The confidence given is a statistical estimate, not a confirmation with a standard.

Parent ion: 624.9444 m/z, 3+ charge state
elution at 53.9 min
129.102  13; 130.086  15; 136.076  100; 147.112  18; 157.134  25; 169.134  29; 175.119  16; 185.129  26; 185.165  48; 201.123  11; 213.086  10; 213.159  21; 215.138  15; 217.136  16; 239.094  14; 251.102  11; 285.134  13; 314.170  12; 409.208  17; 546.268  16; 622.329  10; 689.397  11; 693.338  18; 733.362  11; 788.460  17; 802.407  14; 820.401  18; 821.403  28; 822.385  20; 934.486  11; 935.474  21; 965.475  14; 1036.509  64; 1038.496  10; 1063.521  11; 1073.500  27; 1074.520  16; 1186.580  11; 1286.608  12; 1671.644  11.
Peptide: YDNGHSYTLEFHFDK
Confidence: 99%
Mods: none
Elemental formula: C86H113N21O27
Theoretical neutral mass: 1871.8115 Da
Bonds covered: 8 of 14
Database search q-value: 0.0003
Protein's organism: Drosophila melanogaster
Stretches of unproven order: Y1-H5, S6-Y7, F13-D14
Assignments: y1 = 147.112, y3 = 409.208, y4 = 546.268, y5 = 693.338, y6 = 822.385, y7 = 935.474, y8 = 1036.509, y10 = 1286.608, y1-H2O = 129.102, y1-NH3 = 130.086, a2 = 251.102, immonium Y = 136.076

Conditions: Taxonomy: Drosophila melanogaster. Recorded for this sample: material: flight muscle. enzyme=trypsin. The peptide ions were fragmented by HCD; the mass spectrometer was Q Exactive HF.